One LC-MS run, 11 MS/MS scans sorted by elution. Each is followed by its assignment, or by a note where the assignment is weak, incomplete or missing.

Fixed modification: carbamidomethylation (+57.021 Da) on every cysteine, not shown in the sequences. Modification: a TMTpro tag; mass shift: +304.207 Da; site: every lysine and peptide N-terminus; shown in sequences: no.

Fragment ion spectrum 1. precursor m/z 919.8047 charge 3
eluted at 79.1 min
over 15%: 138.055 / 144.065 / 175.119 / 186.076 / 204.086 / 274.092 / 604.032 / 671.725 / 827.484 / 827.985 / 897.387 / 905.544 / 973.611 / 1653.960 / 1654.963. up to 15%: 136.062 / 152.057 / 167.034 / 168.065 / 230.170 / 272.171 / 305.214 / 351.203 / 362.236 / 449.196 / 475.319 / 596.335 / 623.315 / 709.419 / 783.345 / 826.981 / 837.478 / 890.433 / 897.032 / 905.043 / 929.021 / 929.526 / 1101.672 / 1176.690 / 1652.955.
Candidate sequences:
* GSFLQPTAKPR and O-linked sugar of composition HexNAc1Hex1NeuAc2 (+947.323 Da), position not fixed by the fragments: fairly high, 90%
Precursor neutral mass: 2756.392 Da
Peak annotations:
138.055  ox HexNAc fragment
144.065  ox HexNAc fragment
168.065  ox HexNAc-2H2O
175.119  y1
186.076  ox HexNAc-H2O
204.086  ox HexNAc
272.171  y2
274.092  ox NeuAc-H2O
305.214  tag ion
362.236  b1
596.335  b3
604.032  Y0+++
671.725  Y1+++
709.419  b4
837.478  b5
905.544  Y0++
973.611  y6
1101.672  y7

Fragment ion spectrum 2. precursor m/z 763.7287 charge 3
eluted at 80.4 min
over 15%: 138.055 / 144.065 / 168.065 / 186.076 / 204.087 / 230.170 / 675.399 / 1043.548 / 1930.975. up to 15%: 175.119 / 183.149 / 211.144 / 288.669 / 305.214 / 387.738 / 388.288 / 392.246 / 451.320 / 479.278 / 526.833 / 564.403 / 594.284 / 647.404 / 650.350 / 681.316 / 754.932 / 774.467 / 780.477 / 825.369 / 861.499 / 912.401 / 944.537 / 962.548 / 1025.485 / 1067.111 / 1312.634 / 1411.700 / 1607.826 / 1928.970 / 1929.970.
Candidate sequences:
* SSPVVSTVLSGSSGSSSTR + O-linked sugar of composition HexNAc1 (+203.079 Da) (site open): fairly high, 90%
Precursor neutral mass: 2288.164 Da
Peak annotations:
138.055  ox HexNAc fragment
144.065  ox HexNAc fragment
168.065  ox HexNAc-2H2O
175.119  y1
186.076  ox HexNAc-H2O
204.087  ox HexNAc
305.214  tag ion
392.246  b1
479.278  b2
594.284  y6
647.404  a4
675.399  b4
681.316  y7
774.467  b5
825.369  y9
861.499  b6
912.401  y10
944.537  b7-H2O
962.548  b7
1025.485  y11
1043.548  Y0++
1312.634  y14
1411.700  y15
1607.826  y17

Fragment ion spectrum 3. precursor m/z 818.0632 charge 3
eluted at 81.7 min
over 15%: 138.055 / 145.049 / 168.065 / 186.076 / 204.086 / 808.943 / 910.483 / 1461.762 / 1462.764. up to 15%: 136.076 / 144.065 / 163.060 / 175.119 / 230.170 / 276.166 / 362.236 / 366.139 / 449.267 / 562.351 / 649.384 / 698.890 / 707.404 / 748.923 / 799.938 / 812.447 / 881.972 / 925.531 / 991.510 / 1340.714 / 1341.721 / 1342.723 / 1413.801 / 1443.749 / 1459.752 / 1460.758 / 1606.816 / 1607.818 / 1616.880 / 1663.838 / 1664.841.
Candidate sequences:
* GSLSYLN[Glycan:HexNAc2Hex3Fuc1]VTR: fairly high, 90%
Monoisotopic mass: 2451.1699 Da | Precursor error: -0.9 ppm | Source protein: Cathepsin D (CTSD, P07339) | Taxon: Homo sapiens | Precursor neutral mass: 2451.168 Da | Stretches of unproven order: N7-V8
Peak annotations:
136.076  immonium Y
138.055  ox HexNAc fragment
144.065  ox HexNAc fragment
168.065  ox HexNAc-2H2O
175.119  y1
186.076  ox HexNAc-H2O
204.086  ox HexNAc
276.166  y2
362.236  b1
366.139  ox HexHexNAc
449.267  b2
562.351  b3
649.384  b4
707.404  Y0++
808.943  Y1++
812.447  b5
881.972  Y1+Fuc++
910.483  Y2++
925.531  b6
991.510  Y3++
1413.801  Y0
1616.880  Y1

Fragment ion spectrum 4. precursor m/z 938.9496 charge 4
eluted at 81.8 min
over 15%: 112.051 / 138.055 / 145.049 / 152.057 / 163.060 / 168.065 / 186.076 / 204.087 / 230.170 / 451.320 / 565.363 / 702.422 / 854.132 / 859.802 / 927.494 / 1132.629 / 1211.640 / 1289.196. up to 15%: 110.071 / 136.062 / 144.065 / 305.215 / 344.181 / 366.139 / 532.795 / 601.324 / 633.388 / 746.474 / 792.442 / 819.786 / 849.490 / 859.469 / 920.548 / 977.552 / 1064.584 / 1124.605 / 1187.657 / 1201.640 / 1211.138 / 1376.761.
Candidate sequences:
* N[Glycan:HexNAc2Hex6]ISGVVLADHSGAFHNK: fairly high, 90%
Monoisotopic mass: 3751.7807 Da | Precursor error: -3.0 ppm | Source protein: Nicastrin (NCSTN, Q92542) | Taxon: Homo sapiens | Precursor neutral mass: 3751.769 Da | Stretches of unproven order: N1-D9, G12-A13
Peak annotations:
110.071  immonium H
138.055  ox HexNAc fragment
144.065  ox HexNAc fragment
168.065  ox HexNAc-2H2O
186.076  ox HexNAc-H2O
204.087  ox HexNAc
305.215  tag ion
366.139  ox HexHexNAc
451.320  y1
532.795  y7++
565.363  y2
601.324  y8++
702.422  y3
849.490  y4
859.802  Y1+++
927.494  Y2+++
977.552  y6
1064.584  y7
1187.657  Y0++
1201.640  y8
1289.196  Y1++

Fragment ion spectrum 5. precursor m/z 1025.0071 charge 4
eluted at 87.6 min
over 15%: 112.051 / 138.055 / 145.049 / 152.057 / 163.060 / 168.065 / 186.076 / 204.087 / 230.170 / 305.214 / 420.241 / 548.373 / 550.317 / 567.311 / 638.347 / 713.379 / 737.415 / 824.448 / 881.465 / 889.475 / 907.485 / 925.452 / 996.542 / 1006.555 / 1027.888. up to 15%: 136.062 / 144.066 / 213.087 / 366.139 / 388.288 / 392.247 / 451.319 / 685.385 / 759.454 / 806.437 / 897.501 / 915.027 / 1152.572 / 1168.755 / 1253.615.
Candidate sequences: no confident match
Precursor neutral mass: 4095.999 Da

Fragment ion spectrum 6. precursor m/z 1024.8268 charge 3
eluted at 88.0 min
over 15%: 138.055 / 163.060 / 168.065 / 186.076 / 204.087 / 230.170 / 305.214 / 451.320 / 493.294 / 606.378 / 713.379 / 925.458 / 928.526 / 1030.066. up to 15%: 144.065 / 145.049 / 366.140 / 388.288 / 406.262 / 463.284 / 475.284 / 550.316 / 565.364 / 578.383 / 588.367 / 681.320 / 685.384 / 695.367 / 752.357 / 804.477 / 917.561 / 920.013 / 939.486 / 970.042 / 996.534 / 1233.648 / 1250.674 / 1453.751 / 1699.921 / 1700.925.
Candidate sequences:
* TSIPTINMEN[Glycan:HexNAc2Hex5]K: fairly high, 90%
Monoisotopic mass: 3071.4599 Da | Precursor error: -0.4 ppm | Source protein: Integrin alpha-3 (ITGA3, P26006) | Taxon: Homo sapiens | Precursor neutral mass: 3071.459 Da | Stretches of unproven order: P4-T5, N7-E9
Peak annotations:
138.055  ox HexNAc fragment
144.065  ox HexNAc fragment
168.065  ox HexNAc-2H2O
186.076  ox HexNAc-H2O
204.087  ox HexNAc
305.214  tag ion
366.140  ox HexHexNAc
406.262  b1
451.320  y1
475.284  b2-H2O
493.294  b2
565.364  y2
578.383  a3
588.367  b3-H2O
606.378  b3
804.477  b5
917.561  b6
928.526  Y0++
939.486  y5
1030.066  Y1++
1233.648  y8-NH3
1250.674  y8

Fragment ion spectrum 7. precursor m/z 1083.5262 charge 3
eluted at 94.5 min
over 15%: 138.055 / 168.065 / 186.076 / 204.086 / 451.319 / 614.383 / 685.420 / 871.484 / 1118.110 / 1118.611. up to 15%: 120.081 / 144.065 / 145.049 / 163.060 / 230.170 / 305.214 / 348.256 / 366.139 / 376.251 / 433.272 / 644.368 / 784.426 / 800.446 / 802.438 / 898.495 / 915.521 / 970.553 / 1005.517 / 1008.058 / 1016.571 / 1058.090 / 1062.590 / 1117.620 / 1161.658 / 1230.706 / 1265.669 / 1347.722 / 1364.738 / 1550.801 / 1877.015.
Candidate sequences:
* AGPN[Glycan:HexNAc2Hex5]GTLFVADAYK: fairly high, 90%
Monoisotopic mass: 3247.5515 Da | Precursor error: +1.6 ppm | Source protein: Adipocyte plasma membrane-associated protein (APMAP, Q9HDC9) | Taxon: Homo sapiens | Precursor neutral mass: 3247.557 Da | Stretches of unproven order: P3-N4, G5-T6
Peak annotations:
120.081  immonium F
138.055  ox HexNAc fragment
144.065  ox HexNAc fragment
168.065  ox HexNAc-2H2O
186.076  ox HexNAc-H2O
204.086  ox HexNAc
305.214  tag ion
348.256  a1
366.139  ox HexHexNAc
376.251  b1
433.272  b2
451.319  y1
614.383  y2
644.368  b4
685.420  y3
784.426  b6-H2O
800.446  y4
802.438  b6
871.484  y5
898.495  b7-NH3
915.521  b7
970.553  y6
1016.571  Y0++
1062.590  b8
1117.620  y7
1118.110  Y1++
1118.611  Y1++ isotope
1161.658  b9
1230.706  y8
1347.722  b11

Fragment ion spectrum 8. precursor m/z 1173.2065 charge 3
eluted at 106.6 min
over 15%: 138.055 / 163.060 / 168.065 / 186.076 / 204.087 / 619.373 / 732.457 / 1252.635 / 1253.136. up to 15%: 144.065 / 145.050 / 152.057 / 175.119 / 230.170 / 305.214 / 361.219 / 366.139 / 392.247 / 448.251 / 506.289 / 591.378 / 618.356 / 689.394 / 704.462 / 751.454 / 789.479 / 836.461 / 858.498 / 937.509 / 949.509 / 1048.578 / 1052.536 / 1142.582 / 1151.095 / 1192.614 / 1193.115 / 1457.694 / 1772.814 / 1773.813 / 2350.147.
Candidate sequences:
* SNLIGCVSN[Glycan:HexNAc2Hex5]DTFAGLSSVR: fairly high, 90%
Monoisotopic mass: 3516.5984 Da | Precursor error: -0.2 ppm | Source protein: Slit homolog 3 protein (SLIT3, O75094) | Taxon: Homo sapiens | Precursor neutral mass: 3516.598 Da | Stretches of unproven order: S8-N9, G14-L15, S17-V18
Peak annotations:
138.055  ox HexNAc fragment
144.065  ox HexNAc fragment
168.065  ox HexNAc-2H2O
175.119  y1
186.076  ox HexNAc-H2O
204.087  ox HexNAc
305.214  tag ion
361.219  y3
366.139  ox HexHexNAc
392.247  b1
448.251  y4
506.289  b2
591.378  a3
618.356  y6
619.373  b3
689.394  y7
704.462  a4
732.457  b4
789.479  b5
836.461  y8
937.509  y9
949.509  b6
1048.578  b7
1052.536  y10
1151.095  Y0++
1252.635  Y1++
1253.136  Y1++ isotope

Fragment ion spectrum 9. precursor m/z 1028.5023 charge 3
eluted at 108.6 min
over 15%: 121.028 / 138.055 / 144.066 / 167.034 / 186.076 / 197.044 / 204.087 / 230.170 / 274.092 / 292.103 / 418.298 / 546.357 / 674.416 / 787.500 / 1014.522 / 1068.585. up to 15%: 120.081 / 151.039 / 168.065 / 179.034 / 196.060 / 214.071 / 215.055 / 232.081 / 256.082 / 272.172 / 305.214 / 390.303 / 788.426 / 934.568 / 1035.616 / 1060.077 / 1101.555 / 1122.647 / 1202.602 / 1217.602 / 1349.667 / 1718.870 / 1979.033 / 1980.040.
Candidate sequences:
* IQQLFTSPESSVTAAPR with O-linked sugar of composition HexNAc1Hex1NeuAc2 (+947.323 Da) (unlocalised): fairly high, 90%
Precursor neutral mass: 3082.485 Da
Peak annotations:
120.081  immonium F
138.055  ox HexNAc fragment
144.066  ox HexNAc fragment
168.065  ox HexNAc-2H2O
186.076  ox HexNAc-H2O
204.087  ox HexNAc
272.172  y2
274.092  ox NeuAc-H2O
292.103  ox NeuAc
305.214  tag ion
390.303  a1
418.298  b1
546.357  b2
674.416  b3
787.500  b4
788.426  y8
934.568  b5
1014.522  y10
1035.616  b6
1068.585  Y0++
1101.555  y11
1122.647  b7
1202.602  y12
1349.667  y13
1718.870  y16

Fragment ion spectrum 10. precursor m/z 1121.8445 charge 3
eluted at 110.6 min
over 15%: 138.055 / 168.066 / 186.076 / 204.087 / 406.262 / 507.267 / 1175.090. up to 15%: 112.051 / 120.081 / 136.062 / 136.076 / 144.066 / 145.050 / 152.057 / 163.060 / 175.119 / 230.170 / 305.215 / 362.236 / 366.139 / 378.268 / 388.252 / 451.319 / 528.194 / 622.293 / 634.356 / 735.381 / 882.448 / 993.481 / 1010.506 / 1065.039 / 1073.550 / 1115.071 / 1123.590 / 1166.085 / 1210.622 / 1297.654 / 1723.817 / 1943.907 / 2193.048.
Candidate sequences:
* TPMTN[Glycan:HexNAc2Hex5]SSIQFLDNAFR with an M+1 precursor: fairly high, 90%
Monoisotopic mass: 3361.5078 Da | Source protein: N-acetylglucosamine-6-sulfatase (GNS, P15586) | Taxon: Homo sapiens | Precursor neutral mass: 3362.512 Da (M+1 peak) | Stretches of unproven order: P2-M3, T4-N5, N13-F15
Peak annotations:
120.081  immonium F
138.055  ox HexNAc fragment
144.066  ox HexNAc fragment
168.066  ox HexNAc-2H2O
175.119  y1
186.076  ox HexNAc-H2O
204.087  ox HexNAc
305.215  tag ion
366.139  ox HexHexNAc
378.268  a1
406.262  b1
507.267  y4
528.194  ox Hex2HexNAc
622.293  y5
634.356  b3
735.381  y6
882.448  y7
993.481  y8-NH3
1010.506  y8
1073.550  Y0++
1123.590  y9
1175.090  Y1++
1210.622  y10
1297.654  y11
1723.817  y15-NH3

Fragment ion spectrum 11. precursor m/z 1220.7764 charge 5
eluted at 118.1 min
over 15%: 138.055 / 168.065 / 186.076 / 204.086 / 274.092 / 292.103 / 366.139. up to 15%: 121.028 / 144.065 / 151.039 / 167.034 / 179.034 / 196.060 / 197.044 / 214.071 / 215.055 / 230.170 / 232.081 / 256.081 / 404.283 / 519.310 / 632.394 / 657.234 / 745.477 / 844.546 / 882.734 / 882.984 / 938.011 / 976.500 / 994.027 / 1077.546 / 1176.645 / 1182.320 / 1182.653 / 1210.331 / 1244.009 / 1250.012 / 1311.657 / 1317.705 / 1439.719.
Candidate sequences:
* VDIIVANLTVTDKDQPHTPAWNAVYR plus an N-glycan near 2555 Da; its composition is open: fairly high, 90%
Precursor neutral mass: 6098.846 Da
Peak annotations:
138.055  ox HexNAc fragment
144.065  ox HexNAc fragment
168.065  ox HexNAc-2H2O
186.076  ox HexNAc-H2O
204.086  ox HexNAc
274.092  ox NeuAc-H2O
292.103  ox NeuAc
366.139  ox HexHexNAc
404.283  b1
519.310  b2
632.394  b3
657.234  ox HexHexNAcNeuAc
745.477  b4
844.546  b5
976.500  y8
994.027  y14++
1077.546  y9
1182.320  Y0+++
1182.653  Y0+++ isotope
1250.012  Y1+++
1311.657  y11
1317.705  Y2+++
1439.719  y12

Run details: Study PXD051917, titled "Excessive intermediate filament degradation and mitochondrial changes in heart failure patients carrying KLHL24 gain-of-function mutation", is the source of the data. Organism of origin: Homo sapiens. Proteolytic enzyme: trypsin. Run on Orbitrap Exploris 480, fragmented with HCD.